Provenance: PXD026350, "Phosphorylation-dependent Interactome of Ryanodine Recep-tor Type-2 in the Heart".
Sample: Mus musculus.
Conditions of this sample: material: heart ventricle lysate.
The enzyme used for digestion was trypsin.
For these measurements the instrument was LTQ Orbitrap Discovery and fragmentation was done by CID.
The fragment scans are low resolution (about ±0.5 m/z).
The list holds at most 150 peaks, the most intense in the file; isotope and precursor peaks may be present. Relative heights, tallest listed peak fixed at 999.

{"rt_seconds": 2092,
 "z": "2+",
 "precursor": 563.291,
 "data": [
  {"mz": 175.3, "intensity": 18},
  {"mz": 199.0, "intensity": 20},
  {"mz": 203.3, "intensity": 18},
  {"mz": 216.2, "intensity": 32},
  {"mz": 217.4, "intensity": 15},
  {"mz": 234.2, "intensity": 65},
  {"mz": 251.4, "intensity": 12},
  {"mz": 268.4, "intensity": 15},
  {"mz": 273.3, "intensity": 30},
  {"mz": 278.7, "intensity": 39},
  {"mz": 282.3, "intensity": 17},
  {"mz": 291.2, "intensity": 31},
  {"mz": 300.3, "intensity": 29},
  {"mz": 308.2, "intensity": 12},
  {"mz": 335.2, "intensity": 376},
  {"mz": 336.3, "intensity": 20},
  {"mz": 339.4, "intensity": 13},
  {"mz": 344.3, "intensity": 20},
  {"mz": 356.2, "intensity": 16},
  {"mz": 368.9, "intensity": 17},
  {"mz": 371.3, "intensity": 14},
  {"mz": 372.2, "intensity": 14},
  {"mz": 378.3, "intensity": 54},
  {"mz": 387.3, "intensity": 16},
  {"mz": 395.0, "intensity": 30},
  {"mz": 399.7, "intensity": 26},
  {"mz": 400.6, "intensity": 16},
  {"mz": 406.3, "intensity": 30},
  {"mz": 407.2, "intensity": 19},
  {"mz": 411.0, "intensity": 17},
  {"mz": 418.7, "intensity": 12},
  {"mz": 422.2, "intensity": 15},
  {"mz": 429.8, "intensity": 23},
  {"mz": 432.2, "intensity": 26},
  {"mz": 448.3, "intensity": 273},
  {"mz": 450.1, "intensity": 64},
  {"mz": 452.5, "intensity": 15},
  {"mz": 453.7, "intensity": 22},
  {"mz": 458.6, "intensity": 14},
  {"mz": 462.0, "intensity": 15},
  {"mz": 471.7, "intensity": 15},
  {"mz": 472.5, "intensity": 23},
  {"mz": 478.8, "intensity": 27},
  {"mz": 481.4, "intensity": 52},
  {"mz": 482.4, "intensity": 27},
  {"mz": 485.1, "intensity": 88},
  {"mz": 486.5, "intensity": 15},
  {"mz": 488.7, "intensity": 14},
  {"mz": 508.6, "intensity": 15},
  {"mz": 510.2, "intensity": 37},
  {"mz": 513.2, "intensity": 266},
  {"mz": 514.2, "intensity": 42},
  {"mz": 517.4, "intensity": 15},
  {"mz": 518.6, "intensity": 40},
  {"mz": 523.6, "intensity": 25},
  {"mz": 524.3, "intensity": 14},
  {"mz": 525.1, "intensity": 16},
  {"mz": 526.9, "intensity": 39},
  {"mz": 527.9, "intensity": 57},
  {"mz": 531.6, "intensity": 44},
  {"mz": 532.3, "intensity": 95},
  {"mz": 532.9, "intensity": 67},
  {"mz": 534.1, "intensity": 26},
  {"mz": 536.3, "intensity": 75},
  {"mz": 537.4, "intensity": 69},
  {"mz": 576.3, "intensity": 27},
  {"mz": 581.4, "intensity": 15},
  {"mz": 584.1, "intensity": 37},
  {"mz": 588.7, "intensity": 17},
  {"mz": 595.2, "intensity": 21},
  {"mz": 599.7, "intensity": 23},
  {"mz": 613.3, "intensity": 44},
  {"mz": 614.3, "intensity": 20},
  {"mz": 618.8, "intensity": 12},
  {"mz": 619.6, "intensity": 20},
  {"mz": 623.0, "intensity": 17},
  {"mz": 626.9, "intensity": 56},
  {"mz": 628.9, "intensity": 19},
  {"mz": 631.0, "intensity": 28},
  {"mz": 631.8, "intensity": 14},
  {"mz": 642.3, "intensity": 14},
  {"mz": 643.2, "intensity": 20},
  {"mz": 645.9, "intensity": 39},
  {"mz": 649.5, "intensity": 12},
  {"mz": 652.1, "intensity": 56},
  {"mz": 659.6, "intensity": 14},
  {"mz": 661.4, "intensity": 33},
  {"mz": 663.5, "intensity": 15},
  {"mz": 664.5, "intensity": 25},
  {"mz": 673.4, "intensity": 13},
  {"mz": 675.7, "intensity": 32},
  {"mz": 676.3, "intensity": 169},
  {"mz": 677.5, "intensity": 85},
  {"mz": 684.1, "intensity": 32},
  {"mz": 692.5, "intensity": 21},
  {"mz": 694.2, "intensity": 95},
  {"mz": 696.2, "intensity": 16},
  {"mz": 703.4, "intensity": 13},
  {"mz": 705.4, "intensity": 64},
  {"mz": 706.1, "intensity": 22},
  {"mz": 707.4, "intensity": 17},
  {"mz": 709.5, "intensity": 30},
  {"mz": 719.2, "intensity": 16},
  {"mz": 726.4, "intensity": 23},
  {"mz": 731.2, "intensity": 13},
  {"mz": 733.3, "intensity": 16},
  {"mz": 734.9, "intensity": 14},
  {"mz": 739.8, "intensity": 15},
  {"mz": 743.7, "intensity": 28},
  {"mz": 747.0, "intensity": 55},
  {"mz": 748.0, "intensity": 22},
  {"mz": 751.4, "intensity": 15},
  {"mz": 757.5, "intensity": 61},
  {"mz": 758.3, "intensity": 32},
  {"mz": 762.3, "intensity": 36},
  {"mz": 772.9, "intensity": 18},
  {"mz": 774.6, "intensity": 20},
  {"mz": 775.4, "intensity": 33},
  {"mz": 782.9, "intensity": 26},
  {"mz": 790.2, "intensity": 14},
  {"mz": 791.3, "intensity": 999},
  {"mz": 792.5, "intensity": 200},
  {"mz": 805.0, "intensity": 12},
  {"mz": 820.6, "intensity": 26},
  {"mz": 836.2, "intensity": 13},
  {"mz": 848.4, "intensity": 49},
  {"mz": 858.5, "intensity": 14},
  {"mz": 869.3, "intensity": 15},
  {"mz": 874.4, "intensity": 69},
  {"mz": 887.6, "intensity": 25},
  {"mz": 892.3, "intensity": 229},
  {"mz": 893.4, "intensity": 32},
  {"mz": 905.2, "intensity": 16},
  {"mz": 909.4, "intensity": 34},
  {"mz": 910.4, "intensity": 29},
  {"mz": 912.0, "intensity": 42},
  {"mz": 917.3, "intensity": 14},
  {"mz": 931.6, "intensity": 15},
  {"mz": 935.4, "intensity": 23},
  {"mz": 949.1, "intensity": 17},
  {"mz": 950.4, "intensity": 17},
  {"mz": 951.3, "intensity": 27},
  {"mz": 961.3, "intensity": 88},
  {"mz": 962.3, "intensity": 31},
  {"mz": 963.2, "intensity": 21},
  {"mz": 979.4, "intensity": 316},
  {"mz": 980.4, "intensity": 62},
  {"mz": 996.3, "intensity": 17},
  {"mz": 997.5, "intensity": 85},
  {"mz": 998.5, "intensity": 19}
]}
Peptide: [Carbamidomethyl]-RWIYDTSK
ID confidence: probable
Molecular formula: C51H76N14O15
Calculated mass: 1124.5615 Da
Matched intensity: 46%
Backbone bonds with an ion: 6 of 7
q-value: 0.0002
Residues whose order the peaks leave open: R1-W2
What each peak is: 234.2 y2 | 335.2 y3 | 613.3 y5 | 726.4 y6 | 513.2 b3 | 676.3 b4 | 791.3 b5 | 892.3 b6 | 979.4 b7 | 432.2 y4-H2O | 595.2 y5-H2O | 874.4 b6-H2O | 961.3 b7-H2O | 485.1 a3 | 514.2 b3 isotope | 614.3 y5 isotope | 677.5 b4 isotope | 792.5 b5 isotope | 893.4 b6 isotope | 980.4 b7 isotope